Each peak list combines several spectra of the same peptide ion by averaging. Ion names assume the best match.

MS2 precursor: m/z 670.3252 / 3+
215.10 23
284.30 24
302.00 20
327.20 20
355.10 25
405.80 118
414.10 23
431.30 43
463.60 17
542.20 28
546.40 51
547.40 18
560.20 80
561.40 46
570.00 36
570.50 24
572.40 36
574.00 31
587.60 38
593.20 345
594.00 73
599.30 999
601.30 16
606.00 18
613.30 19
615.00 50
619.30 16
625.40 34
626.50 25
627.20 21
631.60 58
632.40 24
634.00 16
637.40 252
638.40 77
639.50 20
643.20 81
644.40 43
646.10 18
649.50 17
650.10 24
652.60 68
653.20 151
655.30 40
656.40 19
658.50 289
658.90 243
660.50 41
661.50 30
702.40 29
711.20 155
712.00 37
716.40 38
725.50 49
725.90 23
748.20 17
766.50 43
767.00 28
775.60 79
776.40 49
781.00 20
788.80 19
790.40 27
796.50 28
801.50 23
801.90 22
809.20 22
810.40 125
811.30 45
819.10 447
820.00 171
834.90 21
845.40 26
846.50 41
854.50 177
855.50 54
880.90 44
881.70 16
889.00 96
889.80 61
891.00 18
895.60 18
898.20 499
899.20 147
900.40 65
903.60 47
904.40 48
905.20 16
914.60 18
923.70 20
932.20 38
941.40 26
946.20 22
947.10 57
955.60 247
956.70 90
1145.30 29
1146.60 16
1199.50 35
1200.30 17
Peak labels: {"431.30": "y4", "560.20": "y5", "810.40": "y7", "405.80": "y7(2+)", "711.20": "y12(2+)", "775.60": "y13(2+)", "819.10": "y14(2+)", "854.50": "y15(2+)", "898.20": "y16(2+)", "599.30": "y16(3+)", "955.60": "y17(2+)", "215.10": "b2", "1199.50": "b11", "725.50": "b13(2+)", "889.00": "y16-H2O(2+)", "593.20": "y16-H2O(3+)", "637.40": "y11(2+) or y17(3+)", "811.30": "y7 13C", "1200.30": "b11 13C"}
Candidate: VDSASEFKGYDHLELNGK
Certainty: very high
Chemical formula: C88H133N23O31 | Calculated mass: 2007.9538 Da | Share of listed intensity explained: 52% | Protein match: Alanine--tRNA ligase (alaS, P00957) | Location: 452-469 | Organism: Escherichia coli | Residues whose order the peaks leave open: F7-D11, H12-L13, L15-K18

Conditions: The sample derives from Escherichia coli. Spectra were acquired by CID fragmentation. Fragment masses are of low resolution, good to about 0.5 m/z.